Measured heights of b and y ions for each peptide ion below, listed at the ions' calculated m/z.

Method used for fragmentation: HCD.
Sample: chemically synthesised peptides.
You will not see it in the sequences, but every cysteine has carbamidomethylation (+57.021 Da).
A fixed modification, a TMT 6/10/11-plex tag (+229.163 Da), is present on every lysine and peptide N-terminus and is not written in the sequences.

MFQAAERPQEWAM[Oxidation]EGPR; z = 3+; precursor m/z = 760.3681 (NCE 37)
1417.710=0.020 b10
1216.542=0.040 y10
1063.556=0.040 b7
1052.993=0.010 b16^2
1004.466=0.020 b15^2
991.430=0.020 y8
975.956=0.020 b14^2
959.947=0.020 y16^2
911.434=0.040 b13^2
907.455=0.220 b6
886.413=0.010 y15^2
862.388=0.040 y7
837.917=0.370 b12^2
822.383=0.010 y14^2
802.398=0.220 b11^2
778.412=0.280 b5
709.358=0.380 b10^2
707.375=0.380 b4
686.825=0.030 y11^2
676.308=0.040 y6
644.837=0.070 b9^2
636.338=0.390 b3
608.774=0.010 y10^2
605.271=0.020 y5
580.808=0.010 b8^2
532.281=0.300 b7^2
508.279=0.240 b2
496.219=0.010 y8^2
458.236=0.160 y4
361.211=0.410 b1
329.193=1.000 y3
272.172=0.110 y2
175.119=0.280 y1
165.100=0.040 y3^2

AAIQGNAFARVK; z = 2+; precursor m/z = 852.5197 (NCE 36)
1403.832=0.440 y11
1332.795=0.460 y10
1219.711=0.770 y9
1091.652=0.600 y8
1073.594=0.080 b9
1034.631=0.100 y7
1002.557=0.150 b8
920.588=0.100 y6
855.489=0.190 b7
849.551=0.120 y5
784.451=0.150 b6
702.420=0.100 y11^2
670.409=0.100 b5
666.901=0.090 y10^2
615.351=0.260 b10^2
613.387=0.400 b4
485.328=0.710 b3
475.344=0.120 y2
376.276=0.450 y1
372.244=1.000 b2
301.207=0.650 b1

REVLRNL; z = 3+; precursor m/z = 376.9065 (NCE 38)
743.441=0.150 y6
727.466=0.180 b4
614.398=0.330 y5
515.330=0.800 y4
442.287=0.140 b5^2
402.246=1.000 y3
386.271=0.060 b1
372.224=0.080 y6^2
364.237=0.700 b4^2
307.695=0.730 b3^2
258.161=0.700 b2^2
246.145=0.090 y2
193.639=0.560 b1^2
132.102=0.170 y1

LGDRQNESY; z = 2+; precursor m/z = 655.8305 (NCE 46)
968.407=0.060 y8
799.462=0.030 b5
796.358=0.210 y6
671.404=0.290 b4
565.294=0.030 b8^2
521.778=0.040 b7^2
515.303=1.000 b3
457.256=0.040 b6^2
400.276=0.210 b2
400.235=0.020 b5^2
343.254=0.300 b1
336.206=0.140 b4^2
269.113=0.160 y2
182.081=0.310 y1

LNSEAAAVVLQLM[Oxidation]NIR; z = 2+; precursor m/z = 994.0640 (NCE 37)
1644.874=0.050 y15
1530.831=0.030 y14
1438.847=0.070 b12
1325.763=0.210 b11
1314.756=0.060 y12
1197.704=0.340 b10
1172.682=0.050 y10
1084.620=0.660 b9
1002.576=0.060 y8
903.508=0.050 y7
886.483=1.000 b7
815.446=0.620 b6
790.424=0.030 y6
744.409=0.600 b5
673.372=0.770 b4
662.365=0.020 y5
544.329=0.290 b3
457.297=0.520 b2
402.246=0.220 y3
343.254=0.860 b1
288.203=0.110 y2
175.119=0.480 y1

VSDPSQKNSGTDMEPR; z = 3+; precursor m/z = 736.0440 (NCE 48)
1006.426=0.020 y9
892.383=0.020 y8
838.417=0.030 y13^2
837.939=0.030 b12^2
805.351=0.020 y7
715.382=0.020 b5
647.282=0.020 y5
628.350=0.010 b4
600.853=0.010 b7^2
532.255=0.230 y4
531.298=0.540 b3
416.271=0.120 b2
401.214=0.010 y3
329.239=0.180 b1
272.172=1.000 y2
175.119=0.410 y1